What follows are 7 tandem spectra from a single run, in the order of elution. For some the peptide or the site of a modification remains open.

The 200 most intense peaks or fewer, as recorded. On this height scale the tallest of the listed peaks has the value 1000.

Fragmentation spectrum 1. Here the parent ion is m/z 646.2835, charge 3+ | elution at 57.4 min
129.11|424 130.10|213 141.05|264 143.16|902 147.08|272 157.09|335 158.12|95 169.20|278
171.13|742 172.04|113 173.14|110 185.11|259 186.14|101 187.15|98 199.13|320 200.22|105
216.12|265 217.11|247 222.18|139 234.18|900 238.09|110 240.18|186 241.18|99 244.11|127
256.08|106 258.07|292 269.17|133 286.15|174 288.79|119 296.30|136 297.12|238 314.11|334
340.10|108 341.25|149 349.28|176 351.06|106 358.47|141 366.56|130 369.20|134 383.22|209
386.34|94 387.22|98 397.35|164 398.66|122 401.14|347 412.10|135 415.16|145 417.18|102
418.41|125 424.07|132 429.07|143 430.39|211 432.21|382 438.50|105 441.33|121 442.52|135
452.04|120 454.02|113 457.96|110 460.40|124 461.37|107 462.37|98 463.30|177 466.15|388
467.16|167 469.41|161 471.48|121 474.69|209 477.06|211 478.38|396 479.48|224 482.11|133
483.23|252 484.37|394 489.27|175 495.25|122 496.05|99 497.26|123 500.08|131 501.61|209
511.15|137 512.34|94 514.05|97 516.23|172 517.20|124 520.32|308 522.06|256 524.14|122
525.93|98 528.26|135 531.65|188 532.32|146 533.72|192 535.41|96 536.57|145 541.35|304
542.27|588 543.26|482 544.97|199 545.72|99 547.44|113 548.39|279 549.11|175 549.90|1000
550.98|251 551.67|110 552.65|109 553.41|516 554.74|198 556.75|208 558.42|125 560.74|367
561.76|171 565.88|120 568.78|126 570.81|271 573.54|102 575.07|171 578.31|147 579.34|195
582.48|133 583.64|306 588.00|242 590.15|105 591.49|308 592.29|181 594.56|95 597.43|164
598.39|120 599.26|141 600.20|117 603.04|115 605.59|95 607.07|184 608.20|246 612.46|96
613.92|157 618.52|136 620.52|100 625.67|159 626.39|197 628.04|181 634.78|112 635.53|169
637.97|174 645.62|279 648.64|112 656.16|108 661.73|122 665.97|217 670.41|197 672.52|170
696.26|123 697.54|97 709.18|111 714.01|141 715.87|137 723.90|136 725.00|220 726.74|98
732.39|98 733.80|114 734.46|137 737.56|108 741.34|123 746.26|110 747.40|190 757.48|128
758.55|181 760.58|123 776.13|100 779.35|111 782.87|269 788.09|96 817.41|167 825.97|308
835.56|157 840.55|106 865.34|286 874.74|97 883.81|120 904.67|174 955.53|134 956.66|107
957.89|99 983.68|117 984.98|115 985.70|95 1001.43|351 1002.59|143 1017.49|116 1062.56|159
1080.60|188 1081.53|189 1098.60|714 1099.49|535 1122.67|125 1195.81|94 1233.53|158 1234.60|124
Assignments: 147.08 is y1 +K | 234.18 is y2 +S | 349.28 is y3 +D | 478.38 is y4 +E | 579.34 is y5 +T | 817.41 is y7 +TH | 1001.43 is y9 +PS | 1098.60 is y10 +P | 549.90 is y10 2+ | 171.13 is b2 +AV | 560.74 is b11 2+ | 129.11 is y1-H2O | 240.18 is b3-H3PO4 | 417.18 is b4-H2O | 741.34 is b8-H3PO4 | 143.16 is a2 | 1002.59 is y9 iso1 | 1099.49 is y10 iso1
Assignment: AVS[Phospho]PTDSTPPSTHTEDSK
Reliability: strong
Could also be: AVSPTDST[Phospho]PPSTHTEDSK (very weak)
Modifications: phosphorylation on S3; Theoretical neutral mass: 1935.8099 Da

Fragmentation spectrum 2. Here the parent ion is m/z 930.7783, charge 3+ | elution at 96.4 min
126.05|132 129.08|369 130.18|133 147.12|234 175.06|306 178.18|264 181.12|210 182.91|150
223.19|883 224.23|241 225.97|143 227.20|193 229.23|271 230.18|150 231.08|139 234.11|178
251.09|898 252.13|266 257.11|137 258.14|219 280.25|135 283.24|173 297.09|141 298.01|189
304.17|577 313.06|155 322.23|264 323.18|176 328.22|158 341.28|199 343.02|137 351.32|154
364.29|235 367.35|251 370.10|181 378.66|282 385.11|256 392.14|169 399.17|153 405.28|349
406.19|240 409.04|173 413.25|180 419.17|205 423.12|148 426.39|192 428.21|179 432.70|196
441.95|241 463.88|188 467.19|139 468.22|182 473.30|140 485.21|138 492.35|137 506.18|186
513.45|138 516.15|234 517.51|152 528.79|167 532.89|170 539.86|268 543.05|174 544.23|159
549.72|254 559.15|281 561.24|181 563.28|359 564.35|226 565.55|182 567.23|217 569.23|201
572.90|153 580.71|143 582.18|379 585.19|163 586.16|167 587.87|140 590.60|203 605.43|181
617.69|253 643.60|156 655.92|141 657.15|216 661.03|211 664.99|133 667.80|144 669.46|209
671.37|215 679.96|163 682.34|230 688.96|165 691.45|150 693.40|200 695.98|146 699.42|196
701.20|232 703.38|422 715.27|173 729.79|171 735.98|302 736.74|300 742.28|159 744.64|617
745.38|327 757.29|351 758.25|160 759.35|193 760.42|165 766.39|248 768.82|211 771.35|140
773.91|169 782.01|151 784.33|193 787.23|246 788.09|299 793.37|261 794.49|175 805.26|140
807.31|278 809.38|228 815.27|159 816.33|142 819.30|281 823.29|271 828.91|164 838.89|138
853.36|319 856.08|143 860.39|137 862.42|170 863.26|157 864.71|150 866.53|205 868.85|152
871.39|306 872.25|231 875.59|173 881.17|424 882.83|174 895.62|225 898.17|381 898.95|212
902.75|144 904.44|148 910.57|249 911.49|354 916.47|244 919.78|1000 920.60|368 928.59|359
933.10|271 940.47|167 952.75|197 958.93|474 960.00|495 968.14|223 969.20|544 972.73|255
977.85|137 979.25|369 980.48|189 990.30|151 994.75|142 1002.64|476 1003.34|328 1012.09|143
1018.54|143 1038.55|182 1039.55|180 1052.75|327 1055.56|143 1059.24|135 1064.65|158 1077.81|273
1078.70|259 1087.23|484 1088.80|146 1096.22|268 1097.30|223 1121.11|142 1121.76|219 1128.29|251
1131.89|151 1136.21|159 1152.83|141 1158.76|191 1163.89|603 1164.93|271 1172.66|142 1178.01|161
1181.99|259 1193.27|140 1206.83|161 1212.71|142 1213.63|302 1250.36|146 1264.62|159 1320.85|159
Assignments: 175.06 is y1 +R | 428.21 is y3 +RP | 582.18 is y5 +GP | 881.17 is y8 +LGE | 1018.54 is y9 +H | 695.98 is y12 2+ +QLM | 744.64 is y13 2+ +P | 928.59 is y17 2+ | 251.09 is b2 +HI | 1181.99 is b22 2+ | 223.19 is a2 | 1012.09 is y18 2+ or b18 2+ | 898.17 is prec-H3PO4 3+
Assignment: HIAT[Phospho]PAPS[Phospho]PPSSPQLMHLGEGPRPR
Reliability: moderate
Could also be: HIAT[Phospho]PAPSPPSS[Phospho]PQLMHLGEGPRPR (very weak); HIAT[Phospho]PAPSPPS[Phospho]SPQLMHLGEGPRPR (very weak)

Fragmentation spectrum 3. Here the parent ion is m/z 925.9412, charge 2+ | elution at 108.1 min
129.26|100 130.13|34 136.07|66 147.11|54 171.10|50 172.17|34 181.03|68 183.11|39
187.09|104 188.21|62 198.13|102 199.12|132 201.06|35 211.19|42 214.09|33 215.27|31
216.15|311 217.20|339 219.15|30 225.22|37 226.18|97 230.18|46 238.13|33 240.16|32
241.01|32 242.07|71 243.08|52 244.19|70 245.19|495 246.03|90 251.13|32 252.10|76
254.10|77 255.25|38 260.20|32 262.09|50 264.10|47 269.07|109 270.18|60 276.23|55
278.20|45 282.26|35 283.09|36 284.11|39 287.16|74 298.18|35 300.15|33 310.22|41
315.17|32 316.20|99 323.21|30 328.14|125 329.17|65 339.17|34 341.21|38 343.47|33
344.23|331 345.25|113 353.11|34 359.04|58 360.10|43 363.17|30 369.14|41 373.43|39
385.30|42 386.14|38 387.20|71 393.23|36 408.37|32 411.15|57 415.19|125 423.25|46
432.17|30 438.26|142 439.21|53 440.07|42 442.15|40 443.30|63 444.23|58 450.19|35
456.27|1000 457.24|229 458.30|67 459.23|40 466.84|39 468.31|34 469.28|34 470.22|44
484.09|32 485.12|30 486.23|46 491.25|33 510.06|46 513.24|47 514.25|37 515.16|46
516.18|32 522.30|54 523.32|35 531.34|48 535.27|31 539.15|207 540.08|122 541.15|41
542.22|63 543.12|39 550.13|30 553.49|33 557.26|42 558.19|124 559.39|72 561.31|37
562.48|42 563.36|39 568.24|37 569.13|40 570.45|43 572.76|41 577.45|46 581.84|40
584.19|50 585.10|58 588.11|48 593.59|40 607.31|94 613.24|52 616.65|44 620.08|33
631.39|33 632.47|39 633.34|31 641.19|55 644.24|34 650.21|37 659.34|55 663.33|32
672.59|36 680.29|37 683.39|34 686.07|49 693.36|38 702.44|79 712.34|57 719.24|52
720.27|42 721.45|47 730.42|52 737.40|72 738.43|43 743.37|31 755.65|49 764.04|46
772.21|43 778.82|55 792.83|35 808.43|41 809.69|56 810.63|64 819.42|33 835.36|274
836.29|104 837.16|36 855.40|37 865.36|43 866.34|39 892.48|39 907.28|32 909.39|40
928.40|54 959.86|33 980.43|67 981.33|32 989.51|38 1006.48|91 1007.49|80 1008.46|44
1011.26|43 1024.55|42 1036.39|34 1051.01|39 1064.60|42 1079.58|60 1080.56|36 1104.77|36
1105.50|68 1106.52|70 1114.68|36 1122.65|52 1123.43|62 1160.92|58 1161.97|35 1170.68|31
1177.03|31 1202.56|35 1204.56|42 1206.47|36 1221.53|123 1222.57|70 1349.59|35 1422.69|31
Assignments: 147.11 is y1 +K | 262.09 is y2 +D | 456.27 is y4 +PP | 557.26 is y5 +T | 835.36 is y7 +PT[Phospho] | 1221.53 is y11 | 216.15 is b2 +NT | 287.16 is b3 +A | 531.34 is b5 +PF | 129.26 is y1-H2O | 245.19 is y2-NH3 | 438.26 is y4-H2O | 539.15 is y5-H2O | 737.40 is y7-H3PO4 | 808.43 is y8-H3PO4 | 909.39 is y9-H3PO4 | 1024.55 is y10-H3PO4 | 198.13 is b2-H2O | 199.12 is b2-NH3 | 269.07 is b3-H2O | 712.34 is b7-NH3 | 457.24 is y4 iso1 | 836.29 is y7 iso1
Assignment: NTAPFVVDTAPT[Phospho]TPPDK
Reliability: weak
Could also be: NTAPFVVDTAPTT[Phospho]PPDK (very weak); NTAPFVVDT[Phospho]APTTPPDK (very weak)

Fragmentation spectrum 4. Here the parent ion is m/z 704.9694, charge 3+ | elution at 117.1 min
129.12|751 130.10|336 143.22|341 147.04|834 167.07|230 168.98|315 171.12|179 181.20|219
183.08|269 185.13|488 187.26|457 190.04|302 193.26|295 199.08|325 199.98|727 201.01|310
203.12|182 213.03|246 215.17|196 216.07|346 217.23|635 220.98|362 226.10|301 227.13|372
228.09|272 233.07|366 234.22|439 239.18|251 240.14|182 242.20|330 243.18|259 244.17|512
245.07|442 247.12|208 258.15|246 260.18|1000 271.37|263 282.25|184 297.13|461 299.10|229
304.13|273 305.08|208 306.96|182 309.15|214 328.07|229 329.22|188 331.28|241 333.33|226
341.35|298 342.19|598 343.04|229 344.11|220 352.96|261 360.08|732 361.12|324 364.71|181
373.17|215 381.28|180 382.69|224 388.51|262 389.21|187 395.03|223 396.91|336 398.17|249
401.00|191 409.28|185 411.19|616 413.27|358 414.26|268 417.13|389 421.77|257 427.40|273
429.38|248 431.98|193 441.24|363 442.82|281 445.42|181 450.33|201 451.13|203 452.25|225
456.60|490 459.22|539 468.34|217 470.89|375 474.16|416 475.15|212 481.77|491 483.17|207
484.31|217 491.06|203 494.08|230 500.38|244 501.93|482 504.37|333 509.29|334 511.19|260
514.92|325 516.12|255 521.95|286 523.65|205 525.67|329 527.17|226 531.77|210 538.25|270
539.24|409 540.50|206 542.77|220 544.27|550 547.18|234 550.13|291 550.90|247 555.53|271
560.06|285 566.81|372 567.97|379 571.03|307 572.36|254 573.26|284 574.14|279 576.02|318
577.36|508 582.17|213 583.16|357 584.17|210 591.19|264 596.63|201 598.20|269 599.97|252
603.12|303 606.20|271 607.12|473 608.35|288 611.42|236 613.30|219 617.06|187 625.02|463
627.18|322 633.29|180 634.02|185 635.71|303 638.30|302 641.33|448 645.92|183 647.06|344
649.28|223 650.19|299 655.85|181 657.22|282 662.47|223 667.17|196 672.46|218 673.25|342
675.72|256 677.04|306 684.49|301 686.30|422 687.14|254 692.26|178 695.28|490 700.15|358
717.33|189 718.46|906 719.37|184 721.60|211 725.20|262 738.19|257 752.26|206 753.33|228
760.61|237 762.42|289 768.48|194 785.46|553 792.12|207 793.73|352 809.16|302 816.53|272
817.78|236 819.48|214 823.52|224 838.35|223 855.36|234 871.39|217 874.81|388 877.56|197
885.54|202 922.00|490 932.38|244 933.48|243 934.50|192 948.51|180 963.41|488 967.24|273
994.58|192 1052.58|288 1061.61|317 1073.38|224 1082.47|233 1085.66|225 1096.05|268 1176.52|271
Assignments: 147.04 is y1 +K | 260.18 is y2 +L | 474.16 is y4 +DV | 718.46 is y6 +DE | 932.38 is y8 +DV | 1061.61 is y9 +E | 1176.52 is y10 +D | 638.30 is y11 2+ +V | 760.61 is y13 2+ +ED | 838.35 is b7 | 591.19 is b10 2+ +VDE | 599.97 is b11-H3PO4 2+ | 409.28 is b4-H3PO4 or y7 2+ | 672.46 is prec-H3PO4 3+ | 719.37 is y6 iso1
Assignment: LT[Phospho]DPSEDVDEDVDEDVLK
Reliability: weak
Could also be: LTDPS[Phospho]EDVDEDVDEDVLK (weak)

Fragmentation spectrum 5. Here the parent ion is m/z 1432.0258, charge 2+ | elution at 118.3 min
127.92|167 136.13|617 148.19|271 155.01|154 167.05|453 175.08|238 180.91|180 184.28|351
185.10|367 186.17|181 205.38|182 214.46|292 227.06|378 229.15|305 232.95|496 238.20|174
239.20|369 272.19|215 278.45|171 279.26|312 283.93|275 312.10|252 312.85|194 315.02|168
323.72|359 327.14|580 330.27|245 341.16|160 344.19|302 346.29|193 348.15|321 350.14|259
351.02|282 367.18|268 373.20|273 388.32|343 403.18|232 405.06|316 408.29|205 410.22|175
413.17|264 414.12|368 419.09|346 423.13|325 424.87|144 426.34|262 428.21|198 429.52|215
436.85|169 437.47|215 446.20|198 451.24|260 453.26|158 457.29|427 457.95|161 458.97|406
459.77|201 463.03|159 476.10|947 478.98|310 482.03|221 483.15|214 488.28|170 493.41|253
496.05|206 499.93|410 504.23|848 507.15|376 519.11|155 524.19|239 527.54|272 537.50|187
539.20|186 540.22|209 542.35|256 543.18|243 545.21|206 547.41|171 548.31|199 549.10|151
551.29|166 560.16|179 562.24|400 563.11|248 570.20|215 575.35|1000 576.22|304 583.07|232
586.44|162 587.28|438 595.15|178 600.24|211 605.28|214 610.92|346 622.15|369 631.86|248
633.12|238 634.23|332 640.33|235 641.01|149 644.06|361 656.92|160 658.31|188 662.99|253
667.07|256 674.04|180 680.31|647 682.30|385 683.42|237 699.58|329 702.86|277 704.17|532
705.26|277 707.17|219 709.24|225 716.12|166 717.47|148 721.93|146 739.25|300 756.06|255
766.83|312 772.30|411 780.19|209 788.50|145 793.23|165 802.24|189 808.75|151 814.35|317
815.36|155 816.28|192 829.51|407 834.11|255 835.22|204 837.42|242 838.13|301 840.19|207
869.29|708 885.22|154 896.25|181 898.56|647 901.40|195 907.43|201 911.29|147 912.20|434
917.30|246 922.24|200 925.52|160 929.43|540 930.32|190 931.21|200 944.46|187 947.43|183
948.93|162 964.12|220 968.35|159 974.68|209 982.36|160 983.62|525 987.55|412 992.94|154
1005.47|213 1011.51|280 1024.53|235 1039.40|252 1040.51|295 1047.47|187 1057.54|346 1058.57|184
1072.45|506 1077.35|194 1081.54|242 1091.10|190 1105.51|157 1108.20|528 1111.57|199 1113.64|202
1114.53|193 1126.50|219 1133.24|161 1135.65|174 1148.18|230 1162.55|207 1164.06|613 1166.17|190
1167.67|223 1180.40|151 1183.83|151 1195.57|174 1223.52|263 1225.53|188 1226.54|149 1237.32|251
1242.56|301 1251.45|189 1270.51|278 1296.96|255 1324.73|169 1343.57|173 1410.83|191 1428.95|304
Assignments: 148.19 is y1 +E | 279.26 is y2 +M | 408.29 is y3 +E | 507.15 is y4 +V | 622.15 is y5 +D | 457.29 is b4 | 570.20 is b5 +L | 929.43 is b8 +ETE | 1057.54 is b9 +Q | 982.36 is y9-H3PO4 | 227.06 is b2-NH3 | 682.30 is b6-NH3 | 1039.40 is b9-H2O | 1040.51 is b9-NH3 | 1126.50 is b10-H3PO4 | 1072.45 is b19-H3PO4 2+ | 542.35 is a5 | 901.40 is a8 | 911.29 is y8-H3PO4 or b8-H2O | 136.13 is Imm-Y | 930.32 is b8 iso1 | 1058.57 is b9 iso1
Assignment: QDGRLETEQS[Phospho]DGEEEAGYS[Phospho]DVEME
Reliability: weak
Could also be: QDGRLETEQS[Phospho]DGEEEAGY[Phospho]SDVEME (weak); QDGRLETEQSDGEEEAGY[Phospho]S[Phospho]DVEME (very weak)

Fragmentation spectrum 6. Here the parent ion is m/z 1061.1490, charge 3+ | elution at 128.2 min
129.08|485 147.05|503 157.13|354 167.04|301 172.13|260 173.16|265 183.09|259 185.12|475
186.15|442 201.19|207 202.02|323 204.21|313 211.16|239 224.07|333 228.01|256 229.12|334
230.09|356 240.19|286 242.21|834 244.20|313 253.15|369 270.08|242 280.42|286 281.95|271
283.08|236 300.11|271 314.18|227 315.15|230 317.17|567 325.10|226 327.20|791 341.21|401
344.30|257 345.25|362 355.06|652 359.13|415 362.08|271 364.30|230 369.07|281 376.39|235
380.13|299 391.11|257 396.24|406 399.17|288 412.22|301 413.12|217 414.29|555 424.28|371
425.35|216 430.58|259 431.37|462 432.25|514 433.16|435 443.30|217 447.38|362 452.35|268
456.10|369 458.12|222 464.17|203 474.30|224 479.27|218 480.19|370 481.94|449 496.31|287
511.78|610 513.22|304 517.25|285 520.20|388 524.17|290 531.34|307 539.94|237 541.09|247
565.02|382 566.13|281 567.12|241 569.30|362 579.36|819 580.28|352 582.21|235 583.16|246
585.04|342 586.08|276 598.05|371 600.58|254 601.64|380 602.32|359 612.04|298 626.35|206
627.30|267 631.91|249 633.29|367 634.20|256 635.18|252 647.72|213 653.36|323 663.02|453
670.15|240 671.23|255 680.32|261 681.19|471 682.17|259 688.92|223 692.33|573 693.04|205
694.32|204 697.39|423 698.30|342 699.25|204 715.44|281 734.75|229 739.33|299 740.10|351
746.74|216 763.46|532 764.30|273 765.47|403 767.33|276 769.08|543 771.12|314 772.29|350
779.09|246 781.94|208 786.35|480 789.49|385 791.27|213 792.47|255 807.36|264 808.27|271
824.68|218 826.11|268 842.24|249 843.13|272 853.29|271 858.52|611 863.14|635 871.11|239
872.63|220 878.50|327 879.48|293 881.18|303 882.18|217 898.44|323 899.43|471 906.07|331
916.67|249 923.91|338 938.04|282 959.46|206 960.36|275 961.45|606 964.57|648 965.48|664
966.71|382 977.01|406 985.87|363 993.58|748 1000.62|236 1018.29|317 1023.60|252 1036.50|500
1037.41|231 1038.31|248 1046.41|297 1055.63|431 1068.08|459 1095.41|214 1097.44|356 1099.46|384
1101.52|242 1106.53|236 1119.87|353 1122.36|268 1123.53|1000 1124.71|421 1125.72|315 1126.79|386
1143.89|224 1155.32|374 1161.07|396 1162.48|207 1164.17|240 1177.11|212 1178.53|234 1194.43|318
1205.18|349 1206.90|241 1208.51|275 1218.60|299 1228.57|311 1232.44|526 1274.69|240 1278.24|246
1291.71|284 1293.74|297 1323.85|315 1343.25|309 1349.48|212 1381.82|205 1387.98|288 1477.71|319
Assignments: 147.05 is y1 +K | 204.21 is y2 +G | 317.17 is y3 +L | 432.25 is y4 +D | 579.36 is y5 +F | 692.33 is y6 +I | 763.46 is y7 +A | 878.50 is y8 +D | 965.48 is y9 +S | 1036.50 is y10 +A | 1123.53 is y11 +S | 1293.74 is y13 +GL | 1477.71 is y15 +PS | 129.08 is y1-H2O | 1106.53 is y11-NH3 | 1218.60 is y12-H2O | 300.11 is b3-NH3 or y3-NH3 | 580.28 is y5 iso1 | 764.30 is y7 iso1 | 1037.41 is y10 iso1 | 1124.71 is y11 iso1
Assignment: SDNGGGNLSNSNNNNGGMPSGLSASDAIFDLGK
Reliability: strong
Modifications: none; Theoretical neutral mass: 3180.4014 Da

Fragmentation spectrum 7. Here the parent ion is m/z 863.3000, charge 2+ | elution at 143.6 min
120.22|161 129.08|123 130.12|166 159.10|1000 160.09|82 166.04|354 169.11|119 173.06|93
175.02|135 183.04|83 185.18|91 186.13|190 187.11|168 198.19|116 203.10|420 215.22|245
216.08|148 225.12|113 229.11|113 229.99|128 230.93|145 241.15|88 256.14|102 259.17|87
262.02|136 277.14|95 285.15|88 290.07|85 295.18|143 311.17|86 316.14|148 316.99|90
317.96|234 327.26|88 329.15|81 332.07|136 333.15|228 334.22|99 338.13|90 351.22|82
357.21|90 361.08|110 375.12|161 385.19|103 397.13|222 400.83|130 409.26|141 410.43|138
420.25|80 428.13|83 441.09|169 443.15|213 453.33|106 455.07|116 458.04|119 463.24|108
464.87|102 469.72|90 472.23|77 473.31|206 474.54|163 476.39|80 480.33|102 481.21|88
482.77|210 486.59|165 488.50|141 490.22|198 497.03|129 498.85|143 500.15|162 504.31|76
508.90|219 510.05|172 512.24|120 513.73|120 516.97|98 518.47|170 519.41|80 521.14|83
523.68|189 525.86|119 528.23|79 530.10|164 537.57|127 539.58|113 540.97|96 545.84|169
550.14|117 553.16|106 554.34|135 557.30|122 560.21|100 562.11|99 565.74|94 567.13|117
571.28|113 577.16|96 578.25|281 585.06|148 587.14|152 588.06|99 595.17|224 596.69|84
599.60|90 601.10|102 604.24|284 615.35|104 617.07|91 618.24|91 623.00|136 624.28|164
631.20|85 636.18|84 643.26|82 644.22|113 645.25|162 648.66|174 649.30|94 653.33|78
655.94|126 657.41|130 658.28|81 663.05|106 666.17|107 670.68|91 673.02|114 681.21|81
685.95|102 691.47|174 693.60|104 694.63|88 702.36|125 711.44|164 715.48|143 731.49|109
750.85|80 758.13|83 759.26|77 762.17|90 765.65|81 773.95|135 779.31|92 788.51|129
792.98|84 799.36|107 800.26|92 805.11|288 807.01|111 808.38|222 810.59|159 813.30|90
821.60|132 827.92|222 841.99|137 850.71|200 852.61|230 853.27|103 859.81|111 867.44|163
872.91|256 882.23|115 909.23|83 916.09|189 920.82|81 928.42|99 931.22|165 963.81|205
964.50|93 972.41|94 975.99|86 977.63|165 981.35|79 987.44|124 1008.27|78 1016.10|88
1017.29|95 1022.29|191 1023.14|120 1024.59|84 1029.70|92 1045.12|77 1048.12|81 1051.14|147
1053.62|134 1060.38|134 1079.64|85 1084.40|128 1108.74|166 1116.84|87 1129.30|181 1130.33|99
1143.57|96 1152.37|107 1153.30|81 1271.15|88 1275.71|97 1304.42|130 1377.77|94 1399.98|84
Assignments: 1060.38 is y9 | 186.13 is b2 +AN | 333.15 is b3 +M[Oxidation] | 480.33 is b4 +F | 595.17 is b5 +D | 666.17 is b6 +A | 779.31 is b7 +L | 1024.59 is b9 +MN | 203.10 is y2-H3PO4 | 375.12 is y4-H3PO4 | 490.22 is y5-H3PO4 | 604.24 is y6-H3PO4 | 169.11 is b2-NH3 | 316.14 is b3-NH3 | 463.24 is b4-NH3 | 577.16 is b5-H2O | 578.25 is b5-NH3 | 649.30 is b6-NH3 | 120.22 is Imm-F
Assignment: ANM[Oxidation]FDALMNNDGDS[Phospho]D
Reliability: strong
Modifications: oxidation on M3 and phosphorylation on S14; Theoretical neutral mass: 1724.5695 Da

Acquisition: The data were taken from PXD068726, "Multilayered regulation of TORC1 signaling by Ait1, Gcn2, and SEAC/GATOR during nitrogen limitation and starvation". The sample analysed here came from Saccharomyces cerevisiae. Proteins reduced/alkylated (TCEP, iodoacetamide), digested with LysC then trypsin, C18 desalted, phosphopeptides enriched with Ti(IV)-IMAC (flow-through kept for total protein); label-free LC-MS/MS on Orbitrap Fusion Lumos. Digestion of the proteins employed trypsin. The data come from Orbitrap Fusion Lumos. Fragments were measured at unit resolution, so match them within 0.5 m/z.